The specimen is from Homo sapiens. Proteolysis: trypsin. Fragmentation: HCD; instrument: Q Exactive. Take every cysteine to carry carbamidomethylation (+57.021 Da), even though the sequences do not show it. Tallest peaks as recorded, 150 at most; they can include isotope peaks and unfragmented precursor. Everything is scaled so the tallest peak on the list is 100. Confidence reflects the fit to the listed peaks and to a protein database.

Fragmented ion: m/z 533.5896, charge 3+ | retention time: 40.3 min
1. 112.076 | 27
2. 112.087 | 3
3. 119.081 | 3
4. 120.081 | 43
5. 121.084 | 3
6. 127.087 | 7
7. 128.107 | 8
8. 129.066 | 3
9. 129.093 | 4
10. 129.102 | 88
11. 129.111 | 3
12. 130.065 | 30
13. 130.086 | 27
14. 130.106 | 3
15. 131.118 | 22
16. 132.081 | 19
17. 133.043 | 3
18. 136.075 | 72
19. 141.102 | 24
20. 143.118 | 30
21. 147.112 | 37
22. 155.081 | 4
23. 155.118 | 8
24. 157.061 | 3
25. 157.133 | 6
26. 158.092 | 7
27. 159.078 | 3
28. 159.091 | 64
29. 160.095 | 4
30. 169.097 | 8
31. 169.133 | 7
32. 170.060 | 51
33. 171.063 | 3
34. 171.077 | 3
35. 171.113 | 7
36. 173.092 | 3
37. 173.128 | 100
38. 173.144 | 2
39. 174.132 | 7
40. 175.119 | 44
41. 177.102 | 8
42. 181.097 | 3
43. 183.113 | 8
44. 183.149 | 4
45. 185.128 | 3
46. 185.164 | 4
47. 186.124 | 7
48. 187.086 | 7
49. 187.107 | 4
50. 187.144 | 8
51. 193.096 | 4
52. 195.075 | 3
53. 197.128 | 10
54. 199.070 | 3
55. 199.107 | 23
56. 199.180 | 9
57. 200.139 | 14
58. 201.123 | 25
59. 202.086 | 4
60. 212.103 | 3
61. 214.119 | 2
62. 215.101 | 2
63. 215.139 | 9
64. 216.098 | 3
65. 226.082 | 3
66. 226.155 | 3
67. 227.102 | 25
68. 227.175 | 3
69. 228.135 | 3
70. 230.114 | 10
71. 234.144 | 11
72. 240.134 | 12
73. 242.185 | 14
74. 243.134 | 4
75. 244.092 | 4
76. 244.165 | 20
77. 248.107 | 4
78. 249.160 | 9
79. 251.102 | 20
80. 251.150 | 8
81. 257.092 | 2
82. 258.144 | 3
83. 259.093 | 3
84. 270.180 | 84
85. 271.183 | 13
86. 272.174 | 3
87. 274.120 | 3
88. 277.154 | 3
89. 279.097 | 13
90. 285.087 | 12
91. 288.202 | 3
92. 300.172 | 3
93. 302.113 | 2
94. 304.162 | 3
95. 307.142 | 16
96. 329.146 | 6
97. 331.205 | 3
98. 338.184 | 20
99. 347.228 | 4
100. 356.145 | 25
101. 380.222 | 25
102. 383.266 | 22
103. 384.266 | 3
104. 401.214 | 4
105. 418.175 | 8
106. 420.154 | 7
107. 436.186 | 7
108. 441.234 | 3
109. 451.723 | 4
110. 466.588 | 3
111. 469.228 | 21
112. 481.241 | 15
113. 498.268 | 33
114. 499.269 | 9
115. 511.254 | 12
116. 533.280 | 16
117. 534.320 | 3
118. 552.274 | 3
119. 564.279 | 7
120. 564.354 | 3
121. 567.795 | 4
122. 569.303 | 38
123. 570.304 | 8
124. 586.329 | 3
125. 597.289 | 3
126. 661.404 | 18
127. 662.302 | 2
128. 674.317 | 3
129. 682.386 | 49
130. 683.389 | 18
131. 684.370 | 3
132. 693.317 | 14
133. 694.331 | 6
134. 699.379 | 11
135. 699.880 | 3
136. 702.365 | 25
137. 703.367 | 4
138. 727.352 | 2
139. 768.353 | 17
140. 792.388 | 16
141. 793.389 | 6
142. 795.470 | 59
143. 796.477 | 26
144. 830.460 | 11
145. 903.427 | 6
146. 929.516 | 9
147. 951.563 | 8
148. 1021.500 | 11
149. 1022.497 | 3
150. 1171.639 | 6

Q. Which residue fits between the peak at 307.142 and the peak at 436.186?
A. The interval measures 129.044 and matches glutamate (E), residue mass 129.043.

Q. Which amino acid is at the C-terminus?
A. Lysine (K).

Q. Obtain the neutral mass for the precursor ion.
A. 1597.747 Da [(m/z − 1.00728) × 3].

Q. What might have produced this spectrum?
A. {"WDYLTQVEKECK": "very strong, 99%"}

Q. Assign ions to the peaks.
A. 147.112 y_1+ +K | 307.142 y_2+ +C | 436.186 y_3+ +E | 564.279 y_4+ +K | 693.317 y_5+ +E | 792.388 y_6+ +V | 1021.500 y_8+ +TQ | 511.254 y_8++ | 567.795 y_9++ +L | 302.113 b_2+ +WD | 129.102 y_1-H2O+ | 130.086 y_1-NH3+ | 418.175 y_3-H2O+ | 903.427 y_7-NH3+ | 451.723 y_7-H2O++ | 274.120 a_2+ | 133.043 imm C(cam) | 136.075 imm Y | 159.091 imm W | 160.095 imm W M+1 | 793.389 y_6+ M+1 | 1022.497 y_8+ M+1

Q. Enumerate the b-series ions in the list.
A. b2.

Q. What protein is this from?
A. Calcyclin-binding protein (CACYBP, Q9HB71), residues 163 to 174.

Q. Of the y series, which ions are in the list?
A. y1, y2, y3, y4, y5, y6, y8 and y9.

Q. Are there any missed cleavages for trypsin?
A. 1 found, after K9.